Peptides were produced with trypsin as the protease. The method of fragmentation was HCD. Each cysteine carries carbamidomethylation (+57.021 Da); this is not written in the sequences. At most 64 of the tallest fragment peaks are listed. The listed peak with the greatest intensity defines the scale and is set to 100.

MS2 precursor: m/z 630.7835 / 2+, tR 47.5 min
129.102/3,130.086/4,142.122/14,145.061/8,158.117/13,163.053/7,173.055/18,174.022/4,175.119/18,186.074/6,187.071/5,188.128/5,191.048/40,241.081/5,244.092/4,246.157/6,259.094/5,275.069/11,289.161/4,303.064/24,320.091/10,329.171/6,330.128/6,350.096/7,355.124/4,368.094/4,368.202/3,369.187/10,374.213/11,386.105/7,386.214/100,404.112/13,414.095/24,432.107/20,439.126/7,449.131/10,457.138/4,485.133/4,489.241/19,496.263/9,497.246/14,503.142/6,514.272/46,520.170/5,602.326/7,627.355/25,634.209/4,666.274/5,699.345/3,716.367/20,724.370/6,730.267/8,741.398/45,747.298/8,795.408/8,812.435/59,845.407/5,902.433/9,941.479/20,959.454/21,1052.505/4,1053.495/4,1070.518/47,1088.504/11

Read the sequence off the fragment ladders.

The neutral mass of the precursor (m/z 630.7835, 2+) is 1259.552 Da.

From a start of water plus a proton (19.018), the y ions read from the C-terminal end:
y1 175.119: +156.101 = R
y2 289.161: +114.042 = N
y3 386.214: +97.053 = P
y4 514.272: +128.058 = Q
y5 627.355: +113.083 = L/I
y6 741.398: +114.043 = N
y7 812.435: +71.037 = A
y8 941.479: +129.044 = E
y9 1070.518: +129.039 = E
MH+ - last y ion: 190.04 = M(+15.99) with the terminal +43.01

Beginning at a proton (1.007), read the b ions from the N-terminus:
b1 191.048: +190.041 = M(+15.99) with the terminal +43.01
b2 320.091: +129.043 = E
b3 449.131: +129.040 = E
b4 520.170: +71.039 = A
b5 634.209: +114.039 = N
b6 747.298: +113.089 = L/I

So the match is [Carbamyl]-M[Oxidation]EEANIQPNR, and its mass works out to 1259.556 Da. Caveat: nothing in these steps tells L from I.

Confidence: very high, 99%
Annotated peaks: 175.119 y1, 289.161 y2, 386.214 y3, 514.272 y4, 627.355 y5, 741.398 y6, 812.435 y7, 941.479 y8, 1070.518 y9, 191.048 b1, 320.091 b2, 449.131 b3, 520.170 b4, 634.209 b5, 747.298 b6, 368.202 y3-H2O, 369.187 y3-NH3, 496.263 y4-H2O, 497.246 y4-NH3, 724.370 y6-NH3, 795.408 y7-NH3, 1052.505 y9-H2O, 1053.495 y9-NH3, 730.267 b6-NH3, 163.053 a1, 241.081 EE-H2O internal, 259.094 EE internal, 330.128 EEA internal